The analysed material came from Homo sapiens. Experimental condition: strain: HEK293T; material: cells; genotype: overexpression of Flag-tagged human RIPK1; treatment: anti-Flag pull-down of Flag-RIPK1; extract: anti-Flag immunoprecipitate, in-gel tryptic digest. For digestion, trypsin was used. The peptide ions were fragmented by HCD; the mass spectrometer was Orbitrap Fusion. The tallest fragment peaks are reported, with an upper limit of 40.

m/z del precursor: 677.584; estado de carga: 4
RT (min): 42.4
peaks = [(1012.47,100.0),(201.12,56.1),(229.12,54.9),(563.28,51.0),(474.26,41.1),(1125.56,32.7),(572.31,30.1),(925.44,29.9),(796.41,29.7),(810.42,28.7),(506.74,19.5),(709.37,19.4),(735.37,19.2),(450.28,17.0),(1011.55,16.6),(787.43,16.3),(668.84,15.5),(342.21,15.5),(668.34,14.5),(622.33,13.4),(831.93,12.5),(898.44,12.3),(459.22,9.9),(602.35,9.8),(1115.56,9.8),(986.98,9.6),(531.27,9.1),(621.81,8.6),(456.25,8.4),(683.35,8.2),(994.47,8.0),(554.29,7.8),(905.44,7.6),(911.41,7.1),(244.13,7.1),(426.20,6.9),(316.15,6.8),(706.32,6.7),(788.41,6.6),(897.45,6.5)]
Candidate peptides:
- KN[+0.9840]GGTLYYM[+15.9949]APEHLNDVNAKPTEK - 98%
Modifications: deamidation on N2 and oxidation on M9
Protein: Receptor-interacting serine/threonine-protein kinase 1 (RIPK1, Q13546)
Location: 185-208
Species: Homo sapiens
Order not fixed by the main ion series: K1-N2, G3-T5, P11-E12, H13-L14, N15-D16, N18-A19, P21-K24
Fragment assignments: 229.12 = y4-NH3 2+, 474.26 = y4, 572.31 = b6, 796.41 = y14 2+, 735.37 = b7, 787.43 = y7, 831.93 = y15 2+, 898.44 = b8, 459.22 = b5, 602.35 = y5, 1115.56 = y10, 986.98 = y17 2+, 531.27 = y14 3+, 456.25 = y4-H2O, 683.35 = y12 2+, 554.29 = b6-H2O, 905.44 = y16 2+, 911.41 = b16 2+, 244.13 = b2, 706.32 = PEHLND internal